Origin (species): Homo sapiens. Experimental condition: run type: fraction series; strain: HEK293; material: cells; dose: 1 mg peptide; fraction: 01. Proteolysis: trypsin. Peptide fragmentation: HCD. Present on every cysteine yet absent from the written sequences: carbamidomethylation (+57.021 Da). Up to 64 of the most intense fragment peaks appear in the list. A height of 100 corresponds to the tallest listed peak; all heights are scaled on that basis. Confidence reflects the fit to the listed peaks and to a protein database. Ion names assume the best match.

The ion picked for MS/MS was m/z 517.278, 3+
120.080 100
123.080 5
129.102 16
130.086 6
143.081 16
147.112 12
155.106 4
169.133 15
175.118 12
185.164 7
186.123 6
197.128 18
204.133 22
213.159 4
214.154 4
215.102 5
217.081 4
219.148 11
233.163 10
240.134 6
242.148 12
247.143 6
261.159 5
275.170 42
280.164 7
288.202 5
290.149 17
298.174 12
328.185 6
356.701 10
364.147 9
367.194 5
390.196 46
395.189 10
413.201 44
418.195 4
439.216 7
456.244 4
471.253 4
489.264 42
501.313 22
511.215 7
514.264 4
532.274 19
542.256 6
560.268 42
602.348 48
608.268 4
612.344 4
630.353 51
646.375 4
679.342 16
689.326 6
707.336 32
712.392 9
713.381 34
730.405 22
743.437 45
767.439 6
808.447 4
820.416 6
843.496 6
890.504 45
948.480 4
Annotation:
y1	147.112
y2	204.133
y3	275.170
y4	390.196
y5	489.264
y6	602.348
y7	730.405
y8	843.496
b2	197.128
b3	298.174
b4	413.201
b5	560.268
b6	707.336
b7	820.416
b8	948.480
y1-18	129.102
y1-17	130.086
y2-18	186.123
y5-18	471.253
y7-18	712.392
y7-17	713.381
y7-18^2	356.701
b3-18	280.164
b4-18	395.189
b5-18	542.256
b6-18	689.326
a2	169.133
a5	532.274
a6	679.342
internal LV-28	185.164
internal LV	213.159
internal LQ-28	214.154
internal VD	215.102
internal TD	217.081
internal FL-28	233.163
internal LQ	242.148
internal FL	261.159
internal LVD	328.185
internal TDF	364.147
internal QLVD	456.244
internal TDFF	511.215
imm F	120.080
Proposed sequence: PVTDFFLQLVDAGK
Estimated probability: 99%
Next best: -
Mods: none
Formula: C73H112N16O21
Calculated mass: 1548.8188 Da
Matched intensity: 72%
Backbone bonds with an ion: 12 of 13
Protein match: Leucine-rich PPR motif-containing protein, mitochondrial (LRPPRC, P42704)
Protein positions: 1253-1266